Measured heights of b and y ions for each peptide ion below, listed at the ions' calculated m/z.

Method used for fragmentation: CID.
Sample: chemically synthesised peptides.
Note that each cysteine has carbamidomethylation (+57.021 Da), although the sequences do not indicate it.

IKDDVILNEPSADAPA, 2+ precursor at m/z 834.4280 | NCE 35
258.145 : 30 "y3"
357.213 : 30 "b3"
444.209 : 10 "y5"
472.240 : 20 "b4"
571.309 : 200 "b5"
628.294 : 529 "y7"
684.393 : 529 "b6"
705.859 : 50 "b13^2"
741.378 : 140 "b14^2"
757.336 : 230 "y8"
789.904 : 100 "b15^2"
797.477 : 360 "b7"
871.379 : 190 "y9"
911.520 : 320 "b8"
984.463 : 410 "y10"
1040.562 : 629 "b9"
1097.547 : 170 "y11"
1137.615 : 20 "b10"
1196.616 : 20 "y12"
1224.647 : 40 "b11"
1295.684 : 70 "b12"
1410.711 : 160 "b13"
1426.670 : 20 "y14"
1481.748 : 999 "b14"

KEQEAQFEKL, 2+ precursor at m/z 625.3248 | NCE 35
258.145 : 90 "b2"
260.197 : 250 "y2"
368.205 : 40 "y6^2"
386.203 : 40 "b3"
389.239 : 60 "y3"
431.209 : 10 "b7^2"
495.730 : 10 "b8^2"
496.756 : 80 "y8^2"
515.246 : 110 "b4"
536.308 : 210 "y4"
559.777 : 60 "b9^2"
586.283 : 140 "b5"
664.366 : 80 "y5"
714.342 : 270 "b6"
735.404 : 200 "y6"
861.410 : 310 "b7"
864.446 : 120 "y7"
990.453 : 999 "b8"
992.505 : 200 "y8"
1118.548 : 60 "b9"
1121.547 : 350 "y9"

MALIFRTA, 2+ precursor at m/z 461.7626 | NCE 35
191.103 : 40 "y2"
203.085 : 320 "b2"
316.169 : 500 "b3"
347.204 : 110 "y3"
360.724 : 150 "y6^2"
366.715 : 20 "b6^2"
396.242 : 20 "y7^2"
417.239 : 130 "b7^2"
429.253 : 460 "b4"
494.272 : 999 "y4"
576.321 : 50 "b5"
607.356 : 569 "y5"
720.440 : 559 "y6"
732.423 : 80 "b6"
791.477 : 100 "y7"

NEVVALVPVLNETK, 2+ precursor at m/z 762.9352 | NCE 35
244.093 : 40 "b2"
343.161 : 170 "b3"
400.729 : 10 "y7^2"
442.230 : 100 "b4"
491.246 : 50 "y4"
506.806 : 20 "y9^2"
513.267 : 110 "b5"
542.324 : 20 "y10^2"
591.858 : 30 "y11^2"
604.330 : 40 "y5"
626.351 : 240 "b6"
641.392 : 60 "y12^2"
703.398 : 50 "y6"
705.914 : 70 "y13^2"
725.419 : 599 "b7"
800.451 : 999 "y7"
822.472 : 30 "b8"
899.520 : 470 "y8"
921.540 : 30 "b9"
1012.604 : 220 "y9"
1034.625 : 50 "b10"
1083.641 : 310 "y10"
1148.667 : 20 "b11"
1182.709 : 280 "y11"
1277.710 : 30 "b12"
1281.778 : 50 "y12"
1378.758 : 70 "b13"

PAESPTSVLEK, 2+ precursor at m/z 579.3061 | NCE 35
169.097 : 100 "b2"
276.155 : 50 "y2"
288.174 : 30 "y5^2"
298.140 : 230 "b3"
385.172 : 280 "b4"
387.224 : 40 "y7^2"
389.239 : 90 "y3"
482.225 : 20 "b5"
488.308 : 30 "y4"
530.780 : 30 "y10^2"
670.304 : 20 "b7"
676.388 : 50 "y6"
769.373 : 50 "b8"
773.440 : 889 "y7"
860.472 : 789 "y8"
882.457 : 50 "b9"
989.515 : 999 "y9"
1011.499 : 80 "b10"
1060.552 : 320 "y10"

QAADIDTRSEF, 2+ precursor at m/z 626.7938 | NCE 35
200.103 : 50 "b2"
271.140 : 50 "b3"
295.129 : 20 "y2"
320.158 : 20 "y5^2"
377.672 : 30 "y6^2"
382.161 : 70 "y3"
386.167 : 70 "b4"
434.214 : 20 "y7^2"
436.217 : 60 "b8^2"
479.733 : 80 "b9^2"
491.727 : 60 "y8^2"
499.251 : 120 "b5"
527.246 : 140 "y9^2"
538.262 : 150 "y4"
544.254 : 999 "b10^2"
562.765 : 150 "y10^2"
614.278 : 130 "b6"
639.310 : 390 "y5"
754.337 : 999 "y6"
867.421 : 260 "y7"
871.427 : 60 "b8"
958.459 : 50 "b9"
982.448 : 160 "y8"
1053.485 : 220 "y9"
1087.501 : 40 "b10"
1124.522 : 20 "y10"

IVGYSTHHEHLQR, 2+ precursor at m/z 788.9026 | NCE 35
270.181 : 30 "b3"
303.178 : 60 "y2"
410.215 : 20 "y6^2"
416.262 : 100 "y3"
433.245 : 20 "b4"
478.744 : 60 "y7^2"
520.277 : 20 "b5"
529.268 : 60 "y8^2"
553.320 : 509 "y4"
572.784 : 160 "y9^2"
637.817 : 10 "b11^2"
654.316 : 160 "y10^2"
682.363 : 999 "y5"
701.847 : 50 "b12^2"
732.361 : 320 "y12^2"
758.383 : 340 "b7"
819.422 : 719 "y6"
895.442 : 180 "b8"
956.481 : 370 "y7"
1024.485 : 310 "b9"
1057.529 : 190 "y8"
1144.561 : 260 "y9"
1161.544 : 120 "b10"
1274.628 : 90 "b11"
1307.624 : 20 "y10"
1364.645 : 140 "y11"
1402.686 : 140 "b12"

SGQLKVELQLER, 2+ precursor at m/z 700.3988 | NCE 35
273.119 : 150 "b3"
304.162 : 20 "y2"
386.203 : 130 "b4"
417.246 : 30 "y3"
507.801 : 80 "y8^2"
514.298 : 40 "b5"
545.304 : 110 "y4"
564.343 : 130 "y9^2"
613.367 : 210 "b6"
628.372 : 20 "y10^2"
656.883 : 40 "y11^2"
658.388 : 240 "y5"
742.409 : 60 "b7"
787.431 : 579 "y6"
855.493 : 60 "b8"
886.499 : 999 "y7"
983.552 : 30 "b9"
1014.594 : 430 "y8"
1096.636 : 30 "b10"
1127.678 : 120 "y9"
1225.679 : 80 "b11"

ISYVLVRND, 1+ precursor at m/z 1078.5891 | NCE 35
364.187 : 20 "b3"
404.189 : 40 "y3"
463.255 : 120 "b4"
503.257 : 30 "y4"
576.339 : 80 "b5"
616.341 : 20 "y5"
675.408 : 40 "b6"
715.410 : 30 "y6"
831.509 : 529 "b7"
878.473 : 70 "y7"
945.552 : 999 "b8"
965.505 : 50 "y8"

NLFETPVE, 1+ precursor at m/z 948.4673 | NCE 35
344.182 : 270 "y3"
375.203 : 130 "b3"
445.229 : 210 "y4"
504.245 : 60 "b4"
574.272 : 80 "y5"
605.293 : 999 "b5"
702.346 : 10 "b6"
721.340 : 110 "y6"
801.414 : 300 "b7"

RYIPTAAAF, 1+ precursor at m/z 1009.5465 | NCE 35
320.172 : 70 "b2"
433.256 : 240 "b3"
480.245 : 20 "y5"
530.309 : 20 "b4"
577.298 : 420 "y6"
631.356 : 80 "b5"
690.382 : 80 "y7"
702.393 : 160 "b6"
773.430 : 290 "b7"
844.468 : 999 "b8"
853.445 : 30 "y8"

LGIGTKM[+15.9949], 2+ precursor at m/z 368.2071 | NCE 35
166.053 : 70 "y1"
171.113 : 230 "b2"
283.154 : 430 "y5^2"
284.197 : 190 "b3"
285.684 : 30 "b6^2"
294.148 : 30 "y2"
341.218 : 60 "b4"
395.196 : 100 "y3"
442.266 : 20 "b5"
452.217 : 999 "y4"
565.301 : 470 "y5"
570.361 : 90 "b6"
622.323 : 330 "y6"

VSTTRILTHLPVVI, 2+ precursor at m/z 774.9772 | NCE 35
231.170 : 20 "y2"
389.203 : 10 "b4"
427.292 : 210 "y4"
505.293 : 100 "b9^2"
540.376 : 60 "y5"
545.304 : 40 "b5"
561.835 : 330 "b10^2"
610.362 : 80 "b11^2"
658.388 : 80 "b6"
659.896 : 689 "b12^2"
677.434 : 50 "y6"
709.430 : 999 "b13^2"
725.443 : 20 "y13^2"
872.520 : 70 "b8"
891.566 : 10 "y8"
1009.579 : 190 "b9"
1122.663 : 899 "b10"